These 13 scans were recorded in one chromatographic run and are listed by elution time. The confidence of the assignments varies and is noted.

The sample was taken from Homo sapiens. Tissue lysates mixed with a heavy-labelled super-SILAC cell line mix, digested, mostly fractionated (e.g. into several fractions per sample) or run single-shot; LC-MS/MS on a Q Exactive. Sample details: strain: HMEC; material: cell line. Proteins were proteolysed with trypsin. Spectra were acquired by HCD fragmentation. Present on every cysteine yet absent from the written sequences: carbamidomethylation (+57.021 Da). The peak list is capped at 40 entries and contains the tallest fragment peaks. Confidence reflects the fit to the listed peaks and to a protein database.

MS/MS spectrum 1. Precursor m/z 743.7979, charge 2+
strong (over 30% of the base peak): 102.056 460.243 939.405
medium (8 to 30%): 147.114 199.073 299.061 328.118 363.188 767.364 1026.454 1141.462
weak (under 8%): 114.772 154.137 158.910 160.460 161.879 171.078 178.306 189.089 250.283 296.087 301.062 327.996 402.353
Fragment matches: y1 +K = 147.114; y3 +SE = 363.188; y4 +P = 460.243; y7 +SGY = 767.364; y9 +GD = 939.405; y10 +S = 1026.454; y11 +N[Deamidated] = 1141.462; b2-H2O = 199.073; b3-H2O = 328.118; a1 = 102.056; a2 = 189.089
Leading candidate: ESEN[Deamidated]SGDSGYPSEK [99%]

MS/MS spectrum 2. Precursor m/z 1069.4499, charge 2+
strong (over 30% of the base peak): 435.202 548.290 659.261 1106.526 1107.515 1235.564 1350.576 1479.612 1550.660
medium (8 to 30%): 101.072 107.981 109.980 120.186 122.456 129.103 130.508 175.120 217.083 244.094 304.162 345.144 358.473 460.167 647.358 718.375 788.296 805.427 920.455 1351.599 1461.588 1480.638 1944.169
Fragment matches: y1 +R = 175.120; y2 +E = 304.162; y3 +M = 435.202; y4 +L = 548.290; y5 +V = 647.358; y7 +SA = 805.427; y8 +D = 920.455; y10 +GE = 1106.526; y11 +E = 1235.564; y12 +N[Deamidated] = 1350.576; y13 +E = 1479.612; y14 +A = 1550.660; b2 +SE = 217.083; b3 +Q = 345.144; b4 +D = 460.167; b6 +QA = 659.261; b7 +E = 788.296; y13-H2O = 1461.588; int QD = 244.094; immonium Q = 101.072
Leading candidate: SEQDQAEN[Deamidated]EGEDSAVLMER [99%]

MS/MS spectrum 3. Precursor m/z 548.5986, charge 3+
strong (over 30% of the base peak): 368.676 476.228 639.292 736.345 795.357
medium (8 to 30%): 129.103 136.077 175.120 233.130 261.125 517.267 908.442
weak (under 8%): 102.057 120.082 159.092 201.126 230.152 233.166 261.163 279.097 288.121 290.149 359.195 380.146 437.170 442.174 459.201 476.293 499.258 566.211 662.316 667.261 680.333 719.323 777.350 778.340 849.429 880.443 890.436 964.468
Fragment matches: y1 +R = 175.120; y2 +D = 290.149; y3 +W = 476.228; y4 +Y = 639.292; y5 +P = 736.345; y5^2+ = 368.676; y6 +L = 849.429; y7 +D = 964.468; b2 +KT = 230.152; b3 +E = 359.195; b5 +GT = 517.267; b6 +Y = 680.333; b7 +D = 795.357; b8 +L = 908.442; y3-NH3 = 459.201; y5-NH3 = 719.323; b5-H2O = 499.258; b6-H2O = 662.316; b7-H2O = 777.350; b7-NH3 = 778.340; b8-H2O = 890.436; a8 = 880.443; int PY-CO = 233.130; int PY = 261.125; int YD = 279.097; int TEG = 288.121; int TYD = 380.146; int GTYD = 437.170; immonium E = 102.057; immonium Y = 136.077; immonium W = 159.092
Leading candidate: KTEGTYDLPYWDR [99%]

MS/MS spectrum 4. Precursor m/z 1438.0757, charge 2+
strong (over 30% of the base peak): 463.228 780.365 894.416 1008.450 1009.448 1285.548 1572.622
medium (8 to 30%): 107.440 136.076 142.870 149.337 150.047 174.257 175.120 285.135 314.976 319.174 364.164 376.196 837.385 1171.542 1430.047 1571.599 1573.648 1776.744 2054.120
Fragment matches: y1 +R = 175.120; y3 +GS = 319.174; y4 +G = 376.196; y5 +S = 463.228; y8 +PGY = 780.365; y9 +G = 837.385; y10 +G = 894.416; y12 +GG = 1008.450; y15 +GGY = 1285.548; y18 +GN[Deamidated]D = 1572.622; y20 +GF = 1776.744; immonium Y = 136.076; y12 isotope = 1009.448
Leading candidate: GGGGYGGSGDGYNGFGN[Deamidated]DGGYGGGGPGYSGGSR [80%]; or GGGGYGGSGDGYN[Deamidated]GFGNDGGYGGGGPGYSGGSR [5%]

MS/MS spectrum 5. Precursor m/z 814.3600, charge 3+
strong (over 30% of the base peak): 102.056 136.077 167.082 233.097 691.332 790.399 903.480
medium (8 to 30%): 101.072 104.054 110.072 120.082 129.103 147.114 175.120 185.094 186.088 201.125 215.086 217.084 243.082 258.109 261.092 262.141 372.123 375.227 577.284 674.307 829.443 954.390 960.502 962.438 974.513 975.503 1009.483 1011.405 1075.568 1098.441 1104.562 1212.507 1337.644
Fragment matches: y1 +K = 147.114; y2 +D = 262.141; y3 +L = 375.227; y5 +SD = 577.284; y6 +N = 691.332; y7 +V = 790.399; y8 +I = 903.480; y9 +A = 974.513; y10 +T = 1075.568; y12 +FD = 1337.644; y17^2+ = 962.438; b2 +EM = 261.092; y1-H2O = 129.103; y6-NH3 = 674.307; b2-H2O = 243.082; b3-H2O = 372.123; a1 = 102.056; a2 = 233.097; int DT = 217.084; int EQ = 258.109; immonium Q = 101.072; immonium M = 104.054; immonium H = 110.072; immonium F = 120.082; immonium Y = 136.077
Leading candidate: EMEQNN[Deamidated]GHYFDTAIVNSDLDK [80%]; or EMEQN[Deamidated]NGHYFDTAIVNSDLDK [15%]

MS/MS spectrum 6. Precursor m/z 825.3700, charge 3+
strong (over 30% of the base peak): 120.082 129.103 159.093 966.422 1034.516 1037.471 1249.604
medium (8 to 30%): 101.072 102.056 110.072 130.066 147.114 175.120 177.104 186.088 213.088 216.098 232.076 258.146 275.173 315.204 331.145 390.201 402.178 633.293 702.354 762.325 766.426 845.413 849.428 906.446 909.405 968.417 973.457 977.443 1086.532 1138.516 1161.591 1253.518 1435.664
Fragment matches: y1 +K = 147.114; y2 +Q = 275.173; y3 +D = 390.201; y5 +NE = 633.293; y6 +E = 762.325; y7 +F = 909.405; y8 +G = 966.422; y9 +A = 1037.471; y10 +T = 1138.516; y11 +D = 1253.518; b6 = 702.354; b7 +F = 849.428; b8 +G = 906.446; b9 +Q = 1034.516; y1-H2O = 129.103; y2-NH3 = 258.146; int GQ = 186.088; immonium Q = 101.072; immonium E = 102.056; immonium F = 120.082; immonium W = 159.093
Leading candidate: KWTGTQFGQWDTAGFENEDQK at M+1 [75%]; or KWTGTQFGQ[Deamidated]WDTAGFENEDQK [15%]

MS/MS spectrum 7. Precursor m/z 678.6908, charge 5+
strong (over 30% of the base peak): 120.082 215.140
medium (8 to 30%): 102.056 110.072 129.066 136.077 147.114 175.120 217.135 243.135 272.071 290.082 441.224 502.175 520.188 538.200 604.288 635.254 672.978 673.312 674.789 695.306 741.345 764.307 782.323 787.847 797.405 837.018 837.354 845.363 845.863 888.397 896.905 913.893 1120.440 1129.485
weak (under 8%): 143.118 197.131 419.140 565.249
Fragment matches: y1 +R = 175.120; y3 +HE = 441.224; y4 +Y = 604.288; y5 +H = 741.345; y8 +CEV = 1129.485; y8^2+ = 565.249; y10^2+ +PY = 695.306; y12^2+ +GQ = 787.847; y13^2+ +D = 845.363; y14^2+ +H = 913.893; y20^3+ = 837.018; b2 +EC = 290.082; b4 +FT = 538.200; b5 +P = 635.254; b6 +F = 782.323; b2-H2O = 272.071; b3-H2O = 419.140; b4-H2O = 520.188; b6-H2O = 764.307; a1 = 102.056; immonium H = 110.072; immonium F = 120.082; immonium Y = 136.077; y20^3+ isotope = 837.354; y13^2+ isotope = 845.863
Leading candidate: ECFTPFVN[Deamidated]GSFFEHDGQPYCEVHYHER [95%]

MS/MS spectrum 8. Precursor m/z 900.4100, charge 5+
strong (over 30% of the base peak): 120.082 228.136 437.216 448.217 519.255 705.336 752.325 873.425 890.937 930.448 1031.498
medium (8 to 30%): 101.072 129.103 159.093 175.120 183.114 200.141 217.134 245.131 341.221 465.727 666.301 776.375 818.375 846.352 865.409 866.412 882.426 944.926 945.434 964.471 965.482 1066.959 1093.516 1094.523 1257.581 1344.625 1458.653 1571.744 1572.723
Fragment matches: y1 +R = 175.120; y4 +GSE = 448.217; y5 +A = 519.255; y6 +W = 705.336; y7 +A = 776.375; y8 +P = 873.425; y8^2+ = 437.216; y9 +G = 930.448; y9^2+ = 465.727; y10 +T = 1031.498; b2 +FP = 245.131; b7 = 846.352; b11^2+ = 666.301; b16^2+ = 944.926; b18^2+ +ED = 1066.959; a2 = 217.134; immonium Q = 101.072; immonium F = 120.082; immonium W = 159.093; b16^2+ isotope = 945.434
Leading candidate: FPDEDEILEKDEALEDEDN[Deamidated]KKDDGISFSNQTGPAWAGSER [40%]; or FPDEDEILEKDEALEDEDNKKDDGISFSN[Deamidated]QTGPAWAGSER [30%]; or FPDEDEILEKDEALEDEDNKKDDGISFSNQ[Deamidated]TGPAWAGSER [20%]

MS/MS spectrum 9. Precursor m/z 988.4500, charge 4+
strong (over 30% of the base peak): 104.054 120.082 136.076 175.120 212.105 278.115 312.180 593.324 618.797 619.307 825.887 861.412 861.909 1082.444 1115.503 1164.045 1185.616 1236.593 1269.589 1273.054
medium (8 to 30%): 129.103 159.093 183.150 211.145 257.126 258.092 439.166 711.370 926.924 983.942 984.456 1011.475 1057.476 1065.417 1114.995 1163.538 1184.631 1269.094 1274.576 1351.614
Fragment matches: y1 +R = 175.120; y2 +H = 312.180; y5 +VYH = 711.370; y8 +NAD = 1011.475; y10 +PQ = 1236.593; y10^2+ = 618.797; y11 +D = 1351.614; y14^2+ +ADI = 825.887; y15^2+ +A = 861.412; y16^2+ +M = 926.924; y17^2+ +N = 983.942; y18^2+ +F = 1057.476; y19^2+ +D = 1114.995; y22^2+ +STQ = 1273.054; b4 = 439.166; b9 = 1082.444; b3-H2O = 258.092; b9-NH3 = 1065.417; b11-H2O = 1274.576; int PL-CO = 183.150; int PL = 211.145; int QQ = 257.126; immonium M = 104.054; immonium F = 120.082; immonium Y = 136.076; y15^2+ isotope = 861.909; y19^2+ isotope = 1115.503
Leading candidate: GSMYMQQQQPLLSTQDFNMAADIDPQNADVYHHR at M+1 [50%]; or GSMYMQQQQPLLSTQ[Deamidated]DFNMAADIDPQNADVYHHR [10%]; or GSMYMQQQQ[Deamidated]PLLSTQDFNMAADIDPQNADVYHHR [10%]; or GSMYMQQQ[Deamidated]QPLLSTQDFNMAADIDPQNADVYHHR [10%]

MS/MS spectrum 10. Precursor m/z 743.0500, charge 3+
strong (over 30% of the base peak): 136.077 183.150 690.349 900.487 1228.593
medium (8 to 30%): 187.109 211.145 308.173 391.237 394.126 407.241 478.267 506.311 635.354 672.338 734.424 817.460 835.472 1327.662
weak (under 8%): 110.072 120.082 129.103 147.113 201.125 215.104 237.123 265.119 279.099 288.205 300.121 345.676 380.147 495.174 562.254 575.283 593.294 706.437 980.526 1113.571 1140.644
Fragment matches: y1 +K = 147.113; y3 +PF = 391.237; y4 +S = 478.267; y5 +N[Deamidated] = 593.294; y6 +P = 690.349; y6^2+ = 345.676; y8 +PI = 900.487; b3 +GLH = 308.173; b4 +V = 407.241; b5 +V = 506.311; b6 +E = 635.354; b7 +V = 734.424; b8 +T = 835.472; b10 +YD = 1113.571; b11 +D = 1228.593; b12 +V = 1327.662; y1-H2O = 129.103; y5-H2O = 575.283; y6-H2O = 672.338; b8-H2O = 817.460; b9-H2O = 980.526; int PI-CO = 183.150; int DV-CO = 187.109; int VT = 201.125; int PI = 211.145; int DV = 215.104; int TY-CO = 237.123; int TY = 265.119; int YD = 279.099; int PN[Deamidated]S = 300.121; int TYD = 380.147; int YDD = 394.126; int TYDD = 495.174; immonium H = 110.072; immonium F = 120.082; immonium Y = 136.077
Leading candidate: GLHVVEVTYDDVPIPN[Deamidated]SPFK [99%]

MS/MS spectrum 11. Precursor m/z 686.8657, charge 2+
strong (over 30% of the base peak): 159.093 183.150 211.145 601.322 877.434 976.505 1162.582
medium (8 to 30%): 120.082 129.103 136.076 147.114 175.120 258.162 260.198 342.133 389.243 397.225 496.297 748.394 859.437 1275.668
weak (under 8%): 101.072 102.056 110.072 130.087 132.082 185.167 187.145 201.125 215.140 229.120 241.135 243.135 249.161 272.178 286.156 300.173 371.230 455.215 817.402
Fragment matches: y1 +K = 147.114; y2 +L = 260.198; y3 +E = 389.243; y5 +PD = 601.322; y6 +F = 748.394; y7 +E = 877.434; y8 +V = 976.505; y9 +W = 1162.582; y10 +L = 1275.668; b2 +PL = 211.145; b3 +W = 397.225; b4 +V = 496.297; y1-H2O = 129.103; y1-NH3 = 130.087; y3-H2O = 371.230; a2 = 183.150; int VE-CO = 201.125; int EL-CO = 215.140; int VE = 229.120; int EL = 243.135; int WV-CO = 258.162; int LW-CO = 272.178; int WV = 286.156; int LW = 300.173; int PDE = 342.133; int PDEL = 455.215; immonium E = 102.056; immonium F = 120.082; immonium W = 159.093
Leading candidate: PLWVEFPDELK [99%]

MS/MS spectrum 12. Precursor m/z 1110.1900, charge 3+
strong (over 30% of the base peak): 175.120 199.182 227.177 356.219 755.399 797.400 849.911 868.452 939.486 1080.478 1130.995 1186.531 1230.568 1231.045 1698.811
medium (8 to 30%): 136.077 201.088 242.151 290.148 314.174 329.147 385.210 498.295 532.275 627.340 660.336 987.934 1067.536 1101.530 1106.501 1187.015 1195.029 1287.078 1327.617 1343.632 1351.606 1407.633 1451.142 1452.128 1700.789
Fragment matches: y1 +R = 175.120; y2 +D = 290.148; y4 +LE = 532.275; y5 +Q = 660.336; y6 +H = 797.400; y8 +AA = 939.486; y9 +Q = 1067.536; y14 = 1698.811; y14^2+ = 849.911; y18^2+ = 1080.478; y19^2+ +T = 1130.995; y20^2+ +Q = 1195.029; y21^2+ +A = 1230.568; y22^2+ +L = 1287.078; y25^2+ +AEQ = 1451.142; b2 +LL = 227.177; b3 +E = 356.219; b5 +AA = 498.295; b6 +E = 627.340; b7 +Q = 755.399; y20-NH3^2+ = 1186.531; a2 = 199.182; int EA = 201.088; int QL = 242.151; int LEA = 314.174; int AEQ = 329.147; int LEAA = 385.210; immonium Y = 136.077
Leading candidate: LLEAAEQLAQTGECDPEEIYQAAHQLEDR at M+1 [85%]

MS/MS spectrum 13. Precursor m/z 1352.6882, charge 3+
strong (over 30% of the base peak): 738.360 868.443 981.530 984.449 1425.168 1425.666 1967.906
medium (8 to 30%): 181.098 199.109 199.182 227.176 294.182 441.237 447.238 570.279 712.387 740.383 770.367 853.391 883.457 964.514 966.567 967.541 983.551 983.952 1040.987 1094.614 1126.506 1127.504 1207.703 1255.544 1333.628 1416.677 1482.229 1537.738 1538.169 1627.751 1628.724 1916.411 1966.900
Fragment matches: y3 +HYK = 447.238; y5 +YQ = 738.360; y6 +N[Deamidated] = 853.391; y8 +CL = 1126.506; y9 +E = 1255.544; y11 +AV = 1425.666; y16 = 1966.900; y16^2+ = 983.952; y25^2+ = 1425.168; b2 +II = 227.176; b9 = 966.567; b10 +Q = 1094.614; b11 +L = 1207.703; y25-NH3^2+ = 1416.677; a2 = 199.182; int PT-H2O = 181.098; int PT = 199.109; int PTLE = 441.237; int PTLEE = 570.279; y16^2+ isotope = 984.449; y8 isotope = 1127.504; y16 isotope = 1967.906
Leading candidate: IIPTLEEGLQLPSPTATSQLPLESDAVECLN[Deamidated]YQHYK [85%]